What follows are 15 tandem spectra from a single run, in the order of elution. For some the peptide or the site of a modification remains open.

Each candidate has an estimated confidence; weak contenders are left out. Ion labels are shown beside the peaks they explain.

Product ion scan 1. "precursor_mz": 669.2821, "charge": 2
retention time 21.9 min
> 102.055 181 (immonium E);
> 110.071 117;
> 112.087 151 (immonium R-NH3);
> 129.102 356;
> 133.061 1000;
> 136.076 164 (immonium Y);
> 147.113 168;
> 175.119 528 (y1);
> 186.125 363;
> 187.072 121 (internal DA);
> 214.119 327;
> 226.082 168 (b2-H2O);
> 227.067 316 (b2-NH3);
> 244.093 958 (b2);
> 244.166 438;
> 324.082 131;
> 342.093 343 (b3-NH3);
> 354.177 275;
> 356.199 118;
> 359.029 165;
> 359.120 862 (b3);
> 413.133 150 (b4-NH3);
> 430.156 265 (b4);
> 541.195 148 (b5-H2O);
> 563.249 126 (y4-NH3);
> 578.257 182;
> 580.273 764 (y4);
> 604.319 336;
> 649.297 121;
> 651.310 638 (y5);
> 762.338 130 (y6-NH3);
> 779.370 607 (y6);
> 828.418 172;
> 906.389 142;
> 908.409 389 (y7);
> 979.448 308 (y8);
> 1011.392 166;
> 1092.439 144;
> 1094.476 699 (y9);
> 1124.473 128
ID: DQDAEQAP[Oxidation]EYR
Conf.: 0.55
Lower-ranked matches: anything else 0.45

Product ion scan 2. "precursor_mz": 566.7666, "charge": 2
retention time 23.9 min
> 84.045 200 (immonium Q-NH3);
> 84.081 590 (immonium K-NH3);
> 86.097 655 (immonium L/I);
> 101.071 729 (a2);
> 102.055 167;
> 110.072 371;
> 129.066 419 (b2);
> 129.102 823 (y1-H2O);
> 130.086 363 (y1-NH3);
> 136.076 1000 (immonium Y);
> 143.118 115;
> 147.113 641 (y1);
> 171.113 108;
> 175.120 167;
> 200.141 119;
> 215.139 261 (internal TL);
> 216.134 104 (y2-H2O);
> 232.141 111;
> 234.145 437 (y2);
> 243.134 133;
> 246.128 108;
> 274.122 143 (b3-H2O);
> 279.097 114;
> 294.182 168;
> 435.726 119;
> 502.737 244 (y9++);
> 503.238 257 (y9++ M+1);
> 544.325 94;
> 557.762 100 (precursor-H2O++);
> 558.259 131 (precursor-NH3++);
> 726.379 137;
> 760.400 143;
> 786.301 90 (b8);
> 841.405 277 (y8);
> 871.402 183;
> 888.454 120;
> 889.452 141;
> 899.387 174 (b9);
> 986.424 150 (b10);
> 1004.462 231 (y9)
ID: GAYDAQGTLSK with a sodium ion in place of a proton (+21.982 Da); the site is not settled
Conf.: 0.90
Lower-ranked matches: nothing close

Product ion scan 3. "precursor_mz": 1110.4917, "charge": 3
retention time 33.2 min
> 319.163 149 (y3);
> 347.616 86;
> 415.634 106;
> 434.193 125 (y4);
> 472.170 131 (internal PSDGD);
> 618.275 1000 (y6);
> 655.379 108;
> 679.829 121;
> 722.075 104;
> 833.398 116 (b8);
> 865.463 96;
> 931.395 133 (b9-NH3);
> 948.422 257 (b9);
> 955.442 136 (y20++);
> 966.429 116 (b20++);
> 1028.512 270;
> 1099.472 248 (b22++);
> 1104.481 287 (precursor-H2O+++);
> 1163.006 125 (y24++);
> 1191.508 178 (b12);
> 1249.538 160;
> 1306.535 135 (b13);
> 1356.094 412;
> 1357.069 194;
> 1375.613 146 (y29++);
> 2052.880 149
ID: HAEQNGPVDGQ[Deamidated]GDNPGSQAAEHGADTAVPSDGDK
Conf.: 0.35
Lower-ranked matches: HAEQNGPVDGQGDNPGSQAAEHGADTAVPSDGDK selected as M+1 0.25; HAEQNGPVDGQGDN[Deamidated]PGSQAAEHGADTAVPSDGDK 0.20; anything else 0.20
Protein match: Heat shock 70 kDa protein 4 (Hspa4, Q61316)
Species: Mus musculus

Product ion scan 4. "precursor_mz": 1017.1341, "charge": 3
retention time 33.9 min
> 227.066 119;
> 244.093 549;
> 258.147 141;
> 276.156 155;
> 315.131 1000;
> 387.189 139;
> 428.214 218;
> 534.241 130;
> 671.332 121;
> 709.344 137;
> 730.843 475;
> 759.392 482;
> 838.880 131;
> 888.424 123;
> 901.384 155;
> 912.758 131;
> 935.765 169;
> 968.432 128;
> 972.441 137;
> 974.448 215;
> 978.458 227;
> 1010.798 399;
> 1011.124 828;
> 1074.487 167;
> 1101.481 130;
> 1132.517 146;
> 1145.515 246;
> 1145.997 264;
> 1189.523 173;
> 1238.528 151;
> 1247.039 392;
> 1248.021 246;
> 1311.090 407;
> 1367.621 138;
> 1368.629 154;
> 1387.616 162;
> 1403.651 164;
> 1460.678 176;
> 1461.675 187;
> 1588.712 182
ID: no peptide assigned

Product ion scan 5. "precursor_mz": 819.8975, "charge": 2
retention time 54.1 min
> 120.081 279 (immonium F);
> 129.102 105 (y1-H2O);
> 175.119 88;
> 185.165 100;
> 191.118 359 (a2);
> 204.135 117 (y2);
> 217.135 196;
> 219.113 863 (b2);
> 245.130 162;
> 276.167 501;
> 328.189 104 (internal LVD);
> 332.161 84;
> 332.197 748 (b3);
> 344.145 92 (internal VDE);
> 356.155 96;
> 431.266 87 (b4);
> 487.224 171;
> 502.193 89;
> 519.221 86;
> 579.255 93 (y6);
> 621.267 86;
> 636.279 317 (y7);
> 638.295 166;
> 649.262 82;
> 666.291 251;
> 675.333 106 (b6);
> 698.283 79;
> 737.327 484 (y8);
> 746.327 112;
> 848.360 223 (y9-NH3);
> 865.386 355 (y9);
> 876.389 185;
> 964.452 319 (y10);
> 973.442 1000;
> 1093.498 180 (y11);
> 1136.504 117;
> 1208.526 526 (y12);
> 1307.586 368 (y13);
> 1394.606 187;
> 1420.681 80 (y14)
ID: AFLVDEVQTGGGC[Carbamidomethyl]TGK
Conf.: 0.99
Lower-ranked matches: nothing close
PTMs: carbamidomethylation on C13
Precursor error: +5.2 ppm
Intensity explained: 60%
Protein match: 4-aminobutyrate aminotransferase, mitochondrial (Abat, P61922)
Species: Mus musculus
Peptide ends: one end was not made by the enzyme

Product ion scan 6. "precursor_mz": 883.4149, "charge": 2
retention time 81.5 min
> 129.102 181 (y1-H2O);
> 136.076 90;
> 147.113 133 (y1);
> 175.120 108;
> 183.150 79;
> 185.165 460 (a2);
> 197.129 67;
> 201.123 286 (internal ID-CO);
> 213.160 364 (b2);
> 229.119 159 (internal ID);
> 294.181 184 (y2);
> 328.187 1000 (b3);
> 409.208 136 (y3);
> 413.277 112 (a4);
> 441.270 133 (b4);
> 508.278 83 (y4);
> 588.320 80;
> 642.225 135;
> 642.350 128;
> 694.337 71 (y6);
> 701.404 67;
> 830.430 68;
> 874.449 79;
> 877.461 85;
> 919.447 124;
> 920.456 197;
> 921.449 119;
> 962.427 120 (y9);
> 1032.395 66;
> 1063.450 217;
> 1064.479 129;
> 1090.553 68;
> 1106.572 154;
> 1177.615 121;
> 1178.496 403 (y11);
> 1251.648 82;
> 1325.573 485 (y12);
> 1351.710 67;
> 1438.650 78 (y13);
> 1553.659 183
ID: VIDIFDTD[Dehydrated]GNGEVDFK
Conf.: 0.75
Lower-ranked matches: anything else 0.25

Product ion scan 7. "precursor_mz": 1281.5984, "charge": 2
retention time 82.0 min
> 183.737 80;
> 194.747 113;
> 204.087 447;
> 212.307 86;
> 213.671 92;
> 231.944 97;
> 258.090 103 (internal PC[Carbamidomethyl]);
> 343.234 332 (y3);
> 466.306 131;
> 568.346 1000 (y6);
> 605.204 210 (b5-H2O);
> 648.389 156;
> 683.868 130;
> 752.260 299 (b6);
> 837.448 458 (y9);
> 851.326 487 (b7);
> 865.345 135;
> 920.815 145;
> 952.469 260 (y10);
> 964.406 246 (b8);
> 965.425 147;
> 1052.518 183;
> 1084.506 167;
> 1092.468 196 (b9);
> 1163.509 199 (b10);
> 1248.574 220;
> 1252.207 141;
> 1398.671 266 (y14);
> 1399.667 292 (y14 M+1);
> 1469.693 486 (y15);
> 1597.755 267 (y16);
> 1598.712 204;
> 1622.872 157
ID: DPC[Carbamidomethyl]SYEVLQASDIMDGPDPGAPVK selected as M+1
Conf.: 0.90
Lower-ranked matches: nothing close
PTMs: carbamidomethylation on C3
Intensity explained: 64%
Protein match: Phosphatase and actin regulator 1 (Phactr1, Q2M3X8)
Species: Mus musculus

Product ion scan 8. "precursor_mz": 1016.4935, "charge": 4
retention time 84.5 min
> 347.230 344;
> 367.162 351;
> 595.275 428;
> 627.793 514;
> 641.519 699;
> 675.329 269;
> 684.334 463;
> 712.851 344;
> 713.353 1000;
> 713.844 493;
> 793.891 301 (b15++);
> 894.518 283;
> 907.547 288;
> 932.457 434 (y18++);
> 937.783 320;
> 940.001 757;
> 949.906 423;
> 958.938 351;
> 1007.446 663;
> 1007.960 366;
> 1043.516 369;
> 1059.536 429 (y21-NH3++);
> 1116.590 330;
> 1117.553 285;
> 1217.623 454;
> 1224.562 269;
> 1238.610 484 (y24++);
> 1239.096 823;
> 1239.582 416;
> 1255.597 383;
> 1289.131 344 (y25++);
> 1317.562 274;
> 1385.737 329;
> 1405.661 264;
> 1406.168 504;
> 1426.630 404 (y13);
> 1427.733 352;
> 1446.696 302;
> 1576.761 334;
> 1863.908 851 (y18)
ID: FLSDHSN[Deamidated]PTTATLVTPEDATVPIAGVEATADIENHPSDK selected as M+1
Conf.: 0.50
Lower-ranked matches: FLSDHSNPTTATLVTPEDATVPIAGVEATADIENHPSDK selected as M+2 0.10; anything else 0.40
Either deamidation, or the instrument picked a heavier isotope.

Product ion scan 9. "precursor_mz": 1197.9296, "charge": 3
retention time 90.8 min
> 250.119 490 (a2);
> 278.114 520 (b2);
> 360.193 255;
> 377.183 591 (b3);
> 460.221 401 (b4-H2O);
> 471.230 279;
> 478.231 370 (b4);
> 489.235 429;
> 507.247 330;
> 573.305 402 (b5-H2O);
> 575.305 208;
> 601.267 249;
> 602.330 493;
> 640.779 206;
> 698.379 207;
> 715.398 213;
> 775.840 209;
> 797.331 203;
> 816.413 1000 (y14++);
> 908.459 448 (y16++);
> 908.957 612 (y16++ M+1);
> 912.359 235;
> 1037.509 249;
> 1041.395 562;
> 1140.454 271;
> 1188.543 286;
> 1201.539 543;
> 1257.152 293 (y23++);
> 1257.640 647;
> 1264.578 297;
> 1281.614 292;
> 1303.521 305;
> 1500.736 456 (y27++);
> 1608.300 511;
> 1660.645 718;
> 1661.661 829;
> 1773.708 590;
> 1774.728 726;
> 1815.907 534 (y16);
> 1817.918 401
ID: NYVTIMQNNPLTSGLEPSPPQC[Carbamidomethyl]DYIRPSLTGK selected as M+1
Conf.: 0.45
Lower-ranked matches: NYVTIMQN[Deamidated]NPLTSGLEPSPPQC[Carbamidomethyl]DYIRPSLTGK 0.05; NYVTIMQNN[Deamidated]PLTSGLEPSPPQC[Carbamidomethyl]DYIRPSLTGK 0.05; anything else 0.45
Either deamidation, or the instrument picked a heavier isotope.

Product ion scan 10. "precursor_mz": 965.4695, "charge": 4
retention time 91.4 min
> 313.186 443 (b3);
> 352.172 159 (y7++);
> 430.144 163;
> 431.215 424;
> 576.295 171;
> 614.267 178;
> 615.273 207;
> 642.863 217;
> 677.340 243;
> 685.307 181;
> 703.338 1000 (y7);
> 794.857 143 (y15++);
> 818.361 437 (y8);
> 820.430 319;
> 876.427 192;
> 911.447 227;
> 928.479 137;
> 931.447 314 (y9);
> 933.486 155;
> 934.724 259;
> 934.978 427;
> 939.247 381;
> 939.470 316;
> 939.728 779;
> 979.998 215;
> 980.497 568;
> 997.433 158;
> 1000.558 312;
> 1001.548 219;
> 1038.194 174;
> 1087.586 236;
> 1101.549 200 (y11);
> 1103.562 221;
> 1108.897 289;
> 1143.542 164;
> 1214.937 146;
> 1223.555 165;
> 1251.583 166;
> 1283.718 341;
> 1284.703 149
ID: NVVPIC[Carbamidomethyl]QPSAGVHIVMPGYYSPENM[Oxidation]GLLDPATSDGR selected as M+1
Conf.: 0.40
Lower-ranked matches: NVVPIC[Carbamidomethyl]QPSAGVHIVM[Oxidation]PGYYSPENMGLLDPATSDGR selected as M+1 0.10; anything else 0.50
The site of the modification is ambiguous.

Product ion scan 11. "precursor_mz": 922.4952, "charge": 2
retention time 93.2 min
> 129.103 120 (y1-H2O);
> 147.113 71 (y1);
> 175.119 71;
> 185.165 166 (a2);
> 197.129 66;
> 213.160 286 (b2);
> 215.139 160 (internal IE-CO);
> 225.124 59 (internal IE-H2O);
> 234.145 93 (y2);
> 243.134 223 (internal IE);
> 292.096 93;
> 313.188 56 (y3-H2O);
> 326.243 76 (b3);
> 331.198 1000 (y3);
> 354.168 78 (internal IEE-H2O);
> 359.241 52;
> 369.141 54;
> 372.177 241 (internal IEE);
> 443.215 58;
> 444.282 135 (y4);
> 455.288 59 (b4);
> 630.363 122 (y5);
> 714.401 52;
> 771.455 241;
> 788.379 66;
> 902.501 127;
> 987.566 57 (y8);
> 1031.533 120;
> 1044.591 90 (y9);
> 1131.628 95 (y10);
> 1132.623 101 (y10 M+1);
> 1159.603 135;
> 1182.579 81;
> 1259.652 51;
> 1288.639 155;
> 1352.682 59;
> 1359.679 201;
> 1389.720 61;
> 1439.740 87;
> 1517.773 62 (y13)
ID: LVIEEQSGPFIWIPSK selected as M+1
Conf.: 0.50
Lower-ranked matches: LVIEEQ[Deamidated]SGPFIWIPSK 0.40
Either deamidation, or the instrument picked a heavier isotope.
Protein match: Disks large homolog 2 (Dlg2, Q91XM9)
Species: Mus musculus

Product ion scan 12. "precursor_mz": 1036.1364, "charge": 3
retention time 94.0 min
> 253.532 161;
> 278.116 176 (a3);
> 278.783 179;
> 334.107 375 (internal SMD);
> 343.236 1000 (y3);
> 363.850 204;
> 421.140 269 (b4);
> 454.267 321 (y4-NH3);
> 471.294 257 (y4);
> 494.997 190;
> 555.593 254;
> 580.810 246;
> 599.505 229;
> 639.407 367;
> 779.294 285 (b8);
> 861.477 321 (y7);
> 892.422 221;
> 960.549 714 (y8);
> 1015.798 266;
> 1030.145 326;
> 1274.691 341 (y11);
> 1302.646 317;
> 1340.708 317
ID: SSMDEGTAGSEAMATEEM[Oxidation]SNLVNYIQPVK selected as M+1
Conf.: 0.50
Lower-ranked matches: SSMDEGTAGSEAM[Oxidation]ATEEMSNLVNYIQPVK selected as M+1 0.35; anything else 0.15
The site of the modification is ambiguous.

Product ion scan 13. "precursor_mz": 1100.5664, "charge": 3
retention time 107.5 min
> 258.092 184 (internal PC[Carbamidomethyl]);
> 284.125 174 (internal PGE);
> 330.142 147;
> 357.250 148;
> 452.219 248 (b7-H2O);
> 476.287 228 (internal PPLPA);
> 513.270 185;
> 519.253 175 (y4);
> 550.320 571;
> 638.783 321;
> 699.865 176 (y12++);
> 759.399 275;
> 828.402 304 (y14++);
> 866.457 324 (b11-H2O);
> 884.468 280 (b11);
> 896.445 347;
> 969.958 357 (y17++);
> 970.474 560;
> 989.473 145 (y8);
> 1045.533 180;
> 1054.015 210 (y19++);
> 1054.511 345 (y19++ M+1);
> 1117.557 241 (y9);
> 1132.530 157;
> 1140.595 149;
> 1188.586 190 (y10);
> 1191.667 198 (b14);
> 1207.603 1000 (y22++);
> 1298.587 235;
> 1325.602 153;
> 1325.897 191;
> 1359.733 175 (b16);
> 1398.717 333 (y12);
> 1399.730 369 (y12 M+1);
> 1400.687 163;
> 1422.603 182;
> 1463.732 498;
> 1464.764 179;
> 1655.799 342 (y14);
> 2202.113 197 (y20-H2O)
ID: GGAGGLGIMGLPPLPAPGEPC[Carbamidomethyl]PLAQEEVIETNR selected as M+2
Conf.: 0.90
Lower-ranked matches: nothing close
PTMs: carbamidomethylation on C21
Intensity explained: 57%
Protein match: Voltage-gated potassium channel KCNC3 (Kcnc3, Q63959)
Species: Mus musculus

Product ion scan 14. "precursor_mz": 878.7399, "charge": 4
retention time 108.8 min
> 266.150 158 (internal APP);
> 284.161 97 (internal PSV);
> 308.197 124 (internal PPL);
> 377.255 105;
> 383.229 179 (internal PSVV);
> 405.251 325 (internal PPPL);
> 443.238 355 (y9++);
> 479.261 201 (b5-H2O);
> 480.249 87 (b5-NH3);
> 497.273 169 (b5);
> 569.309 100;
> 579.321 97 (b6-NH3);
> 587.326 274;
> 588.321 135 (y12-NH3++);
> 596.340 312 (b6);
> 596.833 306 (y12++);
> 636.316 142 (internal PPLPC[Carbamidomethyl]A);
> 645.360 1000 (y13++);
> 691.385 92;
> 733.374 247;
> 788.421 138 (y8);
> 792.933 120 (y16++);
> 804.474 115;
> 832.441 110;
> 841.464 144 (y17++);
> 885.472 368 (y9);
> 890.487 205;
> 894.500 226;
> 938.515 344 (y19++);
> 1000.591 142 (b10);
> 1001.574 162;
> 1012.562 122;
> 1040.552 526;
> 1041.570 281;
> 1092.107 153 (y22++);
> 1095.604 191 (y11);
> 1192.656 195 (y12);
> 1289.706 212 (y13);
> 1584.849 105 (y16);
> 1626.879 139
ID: VNPSVVPPPLPC[Carbamidomethyl]APPLPPPPPTPPPLPPASALSDK selected as M+1
Conf.: 0.90
Lower-ranked matches: nothing close
PTMs: carbamidomethylation on C12
Intensity explained: 68%
Protein match: WAS/WASL-interacting protein family member 3 (Wipf3, P0C7L0)
Species: Mus musculus

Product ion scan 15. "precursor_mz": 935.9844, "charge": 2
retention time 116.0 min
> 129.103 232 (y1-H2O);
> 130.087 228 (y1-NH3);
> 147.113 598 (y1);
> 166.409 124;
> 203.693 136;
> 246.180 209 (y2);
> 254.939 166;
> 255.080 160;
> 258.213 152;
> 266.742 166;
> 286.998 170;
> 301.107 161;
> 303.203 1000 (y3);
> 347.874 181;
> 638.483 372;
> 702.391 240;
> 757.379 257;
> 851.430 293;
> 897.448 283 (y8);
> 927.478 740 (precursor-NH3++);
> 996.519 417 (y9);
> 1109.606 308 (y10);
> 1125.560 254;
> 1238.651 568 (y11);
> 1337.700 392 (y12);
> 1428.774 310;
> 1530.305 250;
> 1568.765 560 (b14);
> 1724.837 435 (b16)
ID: LGFSEVELVQMVVDGVK with a sodium ion in place of a proton (+21.982 Da) (unlocalised)
Conf.: 0.90
Lower-ranked matches: nothing close
Protein match: Creatine kinase B-type (Ckb, Q04447)
Species: Mus musculus

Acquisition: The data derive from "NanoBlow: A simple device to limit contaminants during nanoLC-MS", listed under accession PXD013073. Organism: Mus musculus. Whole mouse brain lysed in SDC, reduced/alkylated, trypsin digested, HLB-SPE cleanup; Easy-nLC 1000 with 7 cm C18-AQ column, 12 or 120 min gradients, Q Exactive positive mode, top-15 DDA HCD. Digested with trypsin. Instrument: Q Exactive (fragmentation by HCD).